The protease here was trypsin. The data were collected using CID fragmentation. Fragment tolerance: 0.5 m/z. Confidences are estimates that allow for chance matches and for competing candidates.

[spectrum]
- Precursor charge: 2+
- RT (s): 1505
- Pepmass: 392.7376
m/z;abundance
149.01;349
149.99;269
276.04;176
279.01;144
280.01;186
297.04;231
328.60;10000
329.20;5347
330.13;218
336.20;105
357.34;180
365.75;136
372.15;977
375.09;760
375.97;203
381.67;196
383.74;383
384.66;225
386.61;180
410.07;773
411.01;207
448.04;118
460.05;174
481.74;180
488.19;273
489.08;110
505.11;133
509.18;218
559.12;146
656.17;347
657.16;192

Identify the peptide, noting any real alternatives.
GAPALVTR [0.99]

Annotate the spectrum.
276.04	y2
297.04	b4
328.60	y6^2
375.09	y3
375.97	y3+i
383.74	precursor-18^2
410.07	b5
411.01	b5+i
488.19	y4
489.08	y4+i
509.18	b6
656.17	y6
657.16	y6+i

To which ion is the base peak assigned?
The ion at m/z 328.60 is y6^2, corresponding to the last 6 residues (PALVTR), charge 2+.

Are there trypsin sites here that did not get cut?
No missed sites.

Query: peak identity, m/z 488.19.
m/z 488.19 corresponds to y4, i.e. the last 4 residues (LVTR), charge 1+.

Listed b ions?
b4, b5 and b6.